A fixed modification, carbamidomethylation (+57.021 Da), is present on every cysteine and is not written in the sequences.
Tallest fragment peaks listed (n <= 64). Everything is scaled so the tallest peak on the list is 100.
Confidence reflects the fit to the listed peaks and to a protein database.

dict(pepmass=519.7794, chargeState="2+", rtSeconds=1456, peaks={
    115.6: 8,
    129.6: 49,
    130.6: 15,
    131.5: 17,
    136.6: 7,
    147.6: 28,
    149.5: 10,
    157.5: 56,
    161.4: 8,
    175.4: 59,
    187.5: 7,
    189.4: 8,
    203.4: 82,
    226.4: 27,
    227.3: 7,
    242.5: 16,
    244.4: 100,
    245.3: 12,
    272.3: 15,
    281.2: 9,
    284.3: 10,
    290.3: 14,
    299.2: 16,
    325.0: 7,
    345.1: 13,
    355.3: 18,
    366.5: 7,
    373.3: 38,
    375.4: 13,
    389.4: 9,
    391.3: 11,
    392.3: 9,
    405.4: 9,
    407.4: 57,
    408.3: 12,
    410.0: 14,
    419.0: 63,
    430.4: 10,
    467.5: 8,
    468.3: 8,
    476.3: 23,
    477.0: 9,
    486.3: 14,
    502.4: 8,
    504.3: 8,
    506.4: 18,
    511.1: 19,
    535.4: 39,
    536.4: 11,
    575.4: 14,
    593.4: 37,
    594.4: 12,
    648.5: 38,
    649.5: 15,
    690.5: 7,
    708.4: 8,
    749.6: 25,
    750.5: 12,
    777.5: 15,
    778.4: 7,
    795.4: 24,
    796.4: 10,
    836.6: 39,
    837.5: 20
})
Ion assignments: 244.4 -> y2 | 290.3 -> b3 | 325.0 -> y5 2+ | 366.5 -> y6-H2O 2+ | 373.3 -> b4-H2O | 375.4 -> y6 2+ | 389.4 -> y3-H2O | 391.3 -> b4 | 407.4 -> y3 | 408.3 -> y3 iso1 | 419.0 -> y7 2+ | 476.3 -> y8 2+ or a5 | 486.3 -> b5-H2O | 504.3 -> b5 | 511.1 -> prec-H2O 2+ | 535.4 -> y4 | 536.4 -> y4 iso1 | 648.5 -> y5 | 649.5 -> y5 iso1 | 749.6 -> y6 | 750.5 -> y6 iso1 | 777.5 -> b7-H2O | 795.4 -> b7 | 796.4 -> b7 iso1 | 836.6 -> y7 | 837.5 -> y7 iso1
Candidate sequences:
  SDSTIKYPK - 99%
PTMs: none; Monoisotopic mass: 1037.5393 Da; Precursor mass error: +4.7 ppm; Backbone bonds with an ion: 6 of 8; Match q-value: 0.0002; Source protein: Acetyl-CoA carboxylase, putative (Tb08.10K10.720, Q57YR7); Protein positions: 1243-1251; Neutral mass: 1037.544 Da

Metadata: The sample was obtained from Trypanosoma brucei. Conditions of this sample: strain: procyclic form 29-13; material: mitochondrial extract; extract: streptavidin pulldown of biotinylated proteins; genotype: RESC6-TurboID, RESC14 RNAi. Digestion enzyme: trypsin. Note that the data were acquired on Orbitrap Fusion Lumos with HCD fragmentation. Fragment m/z values are accurate only to about 0.5.